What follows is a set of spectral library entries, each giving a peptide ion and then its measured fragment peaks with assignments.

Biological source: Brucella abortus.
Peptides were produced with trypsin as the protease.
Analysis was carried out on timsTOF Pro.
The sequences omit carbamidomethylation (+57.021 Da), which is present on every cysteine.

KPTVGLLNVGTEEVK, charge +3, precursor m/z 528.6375
m/z = 226.152 int = 6 ann = b2; m/z = 228.135 int = 5 ann = internal LN; m/z = 229.136 int = 9; m/z = 242.115 int = 6; m/z = 265.166 int = 12
m/z = 324.153 int = 7; m/z = 375.616 int = 9; m/z = 381.207 int = 7 ann = y7(2+); m/z = 400.152 int = 6; m/z = 408.952 int = 7
m/z = 416.447 int = 6; m/z = 461.791 int = 7 ann = b9(2+); m/z = 468.282 int = 6 ann = internal PTVGL; m/z = 483.292 int = 9 ann = b5; m/z = 508.348 int = 6
m/z = 517.821 int = 7; m/z = 522.089 int = 6; m/z = 535.287 int = 7; m/z = 579.362 int = 21; m/z = 596.377 int = 94 ann = b6
m/z = 596.649 int = 9; m/z = 605.308 int = 23 ann = y5; m/z = 608.379 int = 7; m/z = 616.283 int = 7; m/z = 619.274 int = 6
m/z = 626.309 int = 6; m/z = 632.347 int = 6; m/z = 644.329 int = 7 ann = y6-H2O; m/z = 662.336 int = 100 ann = y6; m/z = 696.429 int = 7
m/z = 709.461 int = 26 ann = b7; m/z = 710.442 int = 7; m/z = 711.468 int = 6; m/z = 718.340 int = 6; m/z = 724.442 int = 7
m/z = 805.487 int = 13 ann = b8-H2O; m/z = 823.502 int = 27 ann = b8; m/z = 826.513 int = 6; m/z = 858.432 int = 9 ann = y8-NH3; m/z = 875.441 int = 17 ann = y8
Estimated confidence: secure

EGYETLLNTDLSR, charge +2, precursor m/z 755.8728
m/z = 293.113 int = 7 ann = internal YE; m/z = 350.137 int = 25 ann = b3; m/z = 375.236 int = 21 ann = y3; m/z = 466.765 int = 7; m/z = 479.175 int = 36 ann = b4
m/z = 490.261 int = 12 ann = y4; m/z = 518.275 int = 7; m/z = 526.193 int = 13; m/z = 544.203 int = 38; m/z = 548.306 int = 10
m/z = 552.229 int = 16 ann = a5; m/z = 562.194 int = 7; m/z = 562.215 int = 41 ann = b5-H2O; m/z = 564.224 int = 10; m/z = 580.228 int = 27 ann = b5
m/z = 591.306 int = 48 ann = y5; m/z = 647.298 int = 22; m/z = 657.291 int = 14; m/z = 665.311 int = 11 ann = a6; m/z = 675.301 int = 50 ann = b6-H2O
m/z = 675.338 int = 7; m/z = 677.344 int = 11; m/z = 688.319 int = 26 ann = y6-NH3; m/z = 693.311 int = 24 ann = b6; m/z = 705.352 int = 88 ann = y6
m/z = 705.377 int = 12; m/z = 738.358 int = 12; m/z = 748.292 int = 7; m/z = 778.394 int = 8; m/z = 788.387 int = 9 ann = b7-H2O
m/z = 818.439 int = 100 ann = y7; m/z = 914.510 int = 11 ann = y8-NH3; m/z = 931.524 int = 30 ann = y8; m/z = 933.545 int = 9; m/z = 1015.551 int = 8 ann = y9-NH3
m/z = 1032.565 int = 38 ann = y9; m/z = 1161.603 int = 10 ann = y10; m/z = 1162.588 int = 9; m/z = 1324.668 int = 17 ann = y11; m/z = 1492.731 int = 35
Estimated confidence: secure

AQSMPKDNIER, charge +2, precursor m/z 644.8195
m/z = 269.123 int = 3 ann = b3-H2O; m/z = 287.132 int = 2 ann = b3; m/z = 372.167 int = 1; m/z = 400.165 int = 1 ann = b4-H2O; m/z = 401.145 int = 1 ann = b4-NH3
m/z = 502.258 int = 1; m/z = 531.288 int = 2 ann = y4; m/z = 609.305 int = 2 ann = y10(2+); m/z = 627.299 int = 1; m/z = 697.352 int = 1 ann = internal PKDNIE
m/z = 758.351 int = 2 ann = b7; m/z = 871.466 int = 20 ann = y7; m/z = 871.479 int = 2; m/z = 1003.500 int = 1; m/z = 1089.536 int = 9 ann = y9
m/z = 1270.625 int = 3; m/z = 1288.630 int = 100 ann = parent
Estimated confidence: secure

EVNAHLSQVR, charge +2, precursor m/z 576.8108
m/z = 313.146 int = 3; m/z = 313.155 int = 2; m/z = 322.183 int = 4; m/z = 325.152 int = 6 ann = b3-H2O; m/z = 343.161 int = 3 ann = b3
m/z = 344.164 int = 3; m/z = 397.221 int = 2 ann = y7-NH3(2+); m/z = 414.203 int = 3; m/z = 422.219 int = 2; m/z = 445.722 int = 3
m/z = 468.237 int = 2; m/z = 472.253 int = 2 ann = y4-NH3; m/z = 489.278 int = 28 ann = y4; m/z = 489.310 int = 2; m/z = 490.298 int = 1
m/z = 503.774 int = 2 ann = y9-NH3(2+); m/z = 506.237 int = 2; m/z = 512.288 int = 7 ann = y9(2+); m/z = 512.792 int = 8 ann = y9(2+)+i; m/z = 517.777 int = 8
m/z = 523.262 int = 5 ann = a5; m/z = 523.267 int = 5; m/z = 533.249 int = 3 ann = b5-H2O; m/z = 551.257 int = 5 ann = b5; m/z = 568.822 int = 2
m/z = 569.650 int = 2; m/z = 585.354 int = 2; m/z = 602.361 int = 39 ann = y5; m/z = 636.337 int = 2; m/z = 647.319 int = 2 ann = b6-NH3
m/z = 647.346 int = 2; m/z = 664.349 int = 2; m/z = 739.418 int = 52 ann = y6; m/z = 810.457 int = 19 ann = y7; m/z = 820.441 int = 4
m/z = 924.503 int = 40 ann = y8; m/z = 935.455 int = 3; m/z = 1117.581 int = 11; m/z = 1134.600 int = 58; m/z = 1152.614 int = 100 ann = parent
Estimated confidence: secure

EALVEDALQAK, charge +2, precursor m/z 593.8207
m/z = 216.056 int = 7; m/z = 269.172 int = 8; m/z = 288.205 int = 6; m/z = 342.217 int = 6; m/z = 344.151 int = 11
m/z = 367.233 int = 7; m/z = 380.145 int = 21; m/z = 395.227 int = 12 ann = b4-H2O; m/z = 432.245 int = 6; m/z = 457.230 int = 10 ann = internal LVED
m/z = 459.303 int = 6; m/z = 478.245 int = 7; m/z = 486.753 int = 8; m/z = 509.798 int = 8; m/z = 510.320 int = 6
m/z = 530.335 int = 8 ann = y5; m/z = 570.284 int = 7; m/z = 575.800 int = 7; m/z = 585.346 int = 8; m/z = 585.775 int = 6
m/z = 586.324 int = 7; m/z = 622.324 int = 8; m/z = 630.286 int = 6; m/z = 645.350 int = 13 ann = y6; m/z = 646.353 int = 16
m/z = 696.335 int = 7; m/z = 696.361 int = 28; m/z = 710.337 int = 7 ann = b7-H2O; m/z = 717.383 int = 11; m/z = 756.392 int = 18 ann = y7-H2O
m/z = 774.400 int = 100 ann = y7; m/z = 783.471 int = 7; m/z = 788.425 int = 13; m/z = 809.436 int = 11; m/z = 810.453 int = 8
m/z = 873.468 int = 23 ann = y8; m/z = 941.542 int = 6; m/z = 960.484 int = 16; m/z = 972.513 int = 19; m/z = 986.549 int = 9 ann = y9
Estimated confidence: secure

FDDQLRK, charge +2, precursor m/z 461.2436
m/z = 200.065 int = 5; m/z = 244.077 int = 5; m/z = 263.104 int = 8 ann = b2; m/z = 272.068 int = 14; m/z = 289.097 int = 16
m/z = 307.140 int = 15; m/z = 330.201 int = 7 ann = y5(2+); m/z = 335.153 int = 6; m/z = 390.169 int = 5; m/z = 394.175 int = 38
m/z = 399.238 int = 5; m/z = 399.272 int = 7 ann = y3-NH3; m/z = 416.262 int = 18; m/z = 416.303 int = 14 ann = y3; m/z = 451.544 int = 6
m/z = 472.183 int = 5; m/z = 473.183 int = 5; m/z = 507.266 int = 16; m/z = 510.304 int = 10; m/z = 517.253 int = 6
m/z = 527.333 int = 37 ann = y4-NH3; m/z = 531.219 int = 7; m/z = 531.289 int = 30; m/z = 544.356 int = 36 ann = y4; m/z = 545.254 int = 6
m/z = 617.297 int = 34; m/z = 628.312 int = 8; m/z = 635.314 int = 20; m/z = 642.356 int = 10 ann = y5-NH3; m/z = 646.320 int = 24
m/z = 659.384 int = 80 ann = y5; m/z = 661.374 int = 5; m/z = 704.358 int = 6; m/z = 756.396 int = 23 ann = y6-H2O; m/z = 759.385 int = 5
m/z = 774.372 int = 7; m/z = 774.411 int = 100 ann = y6; m/z = 777.388 int = 18; m/z = 795.343 int = 19; m/z = 921.479 int = 41 ann = parent
Estimated confidence: secure